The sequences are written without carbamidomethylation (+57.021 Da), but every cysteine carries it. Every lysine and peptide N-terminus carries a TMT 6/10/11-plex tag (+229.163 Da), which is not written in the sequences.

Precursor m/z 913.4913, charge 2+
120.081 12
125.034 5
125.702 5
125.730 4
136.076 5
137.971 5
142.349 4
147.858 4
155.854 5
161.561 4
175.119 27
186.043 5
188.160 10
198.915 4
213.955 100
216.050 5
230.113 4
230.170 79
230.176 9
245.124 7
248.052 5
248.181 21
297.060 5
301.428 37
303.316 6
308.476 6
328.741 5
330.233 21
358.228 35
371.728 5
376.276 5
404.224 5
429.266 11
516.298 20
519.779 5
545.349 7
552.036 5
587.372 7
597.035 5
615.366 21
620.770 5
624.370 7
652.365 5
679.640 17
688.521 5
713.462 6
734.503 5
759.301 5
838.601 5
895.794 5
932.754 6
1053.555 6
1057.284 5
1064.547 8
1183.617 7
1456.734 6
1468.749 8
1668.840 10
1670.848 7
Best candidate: QASVFSFGLGAQAASR
Assignment confidence: firm
Mods: only the fixed ones; Molecular formula: C78[13C]4H129N22[15N]O24; Intensity explained: 41%; Bonds covered: 8 of 15; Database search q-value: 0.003
Assigned peaks: 230.170: cleaved tag | 358.228: b1 | 175.119: y1 | 615.366: b4 | 330.233: a1 | 516.298: b3 | 120.081: immonium F | 429.266: b2 | 1468.749: y15 | 1064.547: y11 | 245.124: y2-NH3 | 587.372: a4 | 1053.555: b8 | 404.224: y4 | 230.113: internal-AAS

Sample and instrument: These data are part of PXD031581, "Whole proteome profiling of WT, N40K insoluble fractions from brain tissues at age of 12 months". The sample was taken from Mus musculus. Sample details: run type: fraction series; material: hippocampus; time: 12 months of age; extract: RIPA-insoluble fraction (8 M urea, 2% SDS); tmt mix: wild type and N40K transgenic; fraction: 25. Proteolysis was carried out with trypsin. Data were collected with HCD fragmentation on Q Exactive HF.